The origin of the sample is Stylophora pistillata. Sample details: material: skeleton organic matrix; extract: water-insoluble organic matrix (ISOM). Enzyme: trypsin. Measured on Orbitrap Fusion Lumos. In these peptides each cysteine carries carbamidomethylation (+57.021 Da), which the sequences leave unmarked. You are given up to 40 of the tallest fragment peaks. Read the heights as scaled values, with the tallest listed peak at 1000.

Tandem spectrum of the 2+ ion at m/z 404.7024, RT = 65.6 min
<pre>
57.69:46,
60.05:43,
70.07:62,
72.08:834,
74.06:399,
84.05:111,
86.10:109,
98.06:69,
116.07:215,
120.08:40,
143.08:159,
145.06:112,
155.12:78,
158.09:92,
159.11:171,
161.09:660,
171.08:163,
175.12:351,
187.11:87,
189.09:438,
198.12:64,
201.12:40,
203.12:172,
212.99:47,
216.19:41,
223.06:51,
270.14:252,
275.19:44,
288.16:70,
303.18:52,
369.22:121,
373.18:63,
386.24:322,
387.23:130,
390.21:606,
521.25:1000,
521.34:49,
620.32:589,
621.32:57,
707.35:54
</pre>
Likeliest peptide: TSVMSQR - 99%
PTMs: none | Molecular formula: C31H57N11O12S | Explained intensity: 75% | From protein: Uncharacterized protein (AWC38_SpisGene13927, A0A2B4RVF2) | Organism: Stylophora pistillata | Neutral mass: 807.390 Da | Order not shown by the fragments: none
Assigned peaks:
S immonium: 60.05
V immonium: 72.08
a1: 74.06
Q-NH3 immonium: 84.05
y1-NH3: 158.09
int(SV-CO): 159.11
a2: 161.09
b2-H2O: 171.08
y1: 175.12
int(SV): 187.11
b2: 189.09
b3-H2O: 270.14
b3: 288.16
y2: 303.18
y3-NH3: 373.18
y3: 390.21
y4: 521.25
y5: 620.32
y6: 707.35